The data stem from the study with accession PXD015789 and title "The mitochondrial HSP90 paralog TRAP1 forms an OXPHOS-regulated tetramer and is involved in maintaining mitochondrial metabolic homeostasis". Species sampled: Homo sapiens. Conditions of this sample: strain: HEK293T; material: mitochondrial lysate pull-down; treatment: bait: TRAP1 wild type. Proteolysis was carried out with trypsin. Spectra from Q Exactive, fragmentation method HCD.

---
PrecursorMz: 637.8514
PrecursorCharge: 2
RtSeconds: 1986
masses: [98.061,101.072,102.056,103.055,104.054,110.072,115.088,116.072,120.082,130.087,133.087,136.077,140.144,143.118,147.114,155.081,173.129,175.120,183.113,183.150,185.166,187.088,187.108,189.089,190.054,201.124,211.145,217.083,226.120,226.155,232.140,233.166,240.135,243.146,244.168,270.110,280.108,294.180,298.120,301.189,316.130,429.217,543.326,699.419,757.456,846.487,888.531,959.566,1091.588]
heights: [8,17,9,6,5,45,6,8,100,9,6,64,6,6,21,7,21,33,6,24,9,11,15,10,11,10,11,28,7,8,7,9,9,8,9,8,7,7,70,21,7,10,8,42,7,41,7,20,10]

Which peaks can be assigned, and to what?
147.114 is y1, 244.168 is y2, 301.189 is y3, 543.326 is y5, 699.419 is y7, 846.487 is y8, 959.566 is y9, 316.130 is b2, 429.217 is b3, 130.087 is y1-NH3, 226.155 is y2-H2O, 298.120 is b2-H2O, 102.056 is a1, 155.081 is internal GP, 243.146 is internal NK, 120.082 is imm F

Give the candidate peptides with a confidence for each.
(+42.01)-SWLFGVNKGPK
Confidence: 0.99

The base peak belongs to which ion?
The ion imm F gives the peak at m/z 120.082; it corresponds to the immonium ion of phenylalanine.